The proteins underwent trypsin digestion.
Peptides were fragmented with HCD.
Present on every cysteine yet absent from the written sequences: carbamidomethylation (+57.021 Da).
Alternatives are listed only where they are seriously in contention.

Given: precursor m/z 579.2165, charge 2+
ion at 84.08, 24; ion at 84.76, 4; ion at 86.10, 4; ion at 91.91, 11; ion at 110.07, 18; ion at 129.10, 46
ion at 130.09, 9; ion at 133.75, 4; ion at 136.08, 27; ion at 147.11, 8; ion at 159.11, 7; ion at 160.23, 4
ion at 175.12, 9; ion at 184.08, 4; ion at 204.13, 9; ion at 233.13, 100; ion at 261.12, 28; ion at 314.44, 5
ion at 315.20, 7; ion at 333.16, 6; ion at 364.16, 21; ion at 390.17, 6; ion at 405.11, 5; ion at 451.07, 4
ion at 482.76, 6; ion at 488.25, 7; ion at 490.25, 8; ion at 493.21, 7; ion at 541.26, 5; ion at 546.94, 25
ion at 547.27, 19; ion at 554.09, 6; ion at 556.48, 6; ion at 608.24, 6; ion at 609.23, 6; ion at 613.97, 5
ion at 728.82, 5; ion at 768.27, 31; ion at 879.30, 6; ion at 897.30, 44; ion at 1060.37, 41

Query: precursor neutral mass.
1156.418 Da, where the mass equals 2 times (m/z − 1.00728).

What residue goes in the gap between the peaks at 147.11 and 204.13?
The interval measures 57.02 and matches glycine (G), residue mass 57.02.

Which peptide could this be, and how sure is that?
- PYECDECGK (fairly high, 85%)

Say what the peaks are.
a(2) (233.13); y(1)-H2O (129.10); y(7) (897.30); y(8) (1060.37); y(6) (768.27); b(2) (261.12); immonium Y (136.08); immonium K-NH3 (84.08); y(3) (364.16); y(1)-NH3 (130.09); y(2) (204.13); y(1) (147.11); y(4) (493.21); b(3) (390.17); y(5) (608.24); y(7)-H2O (879.30); int(ECD) (405.11)

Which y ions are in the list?
y1, y2, y3, y4, y5, y6, y7 and y8.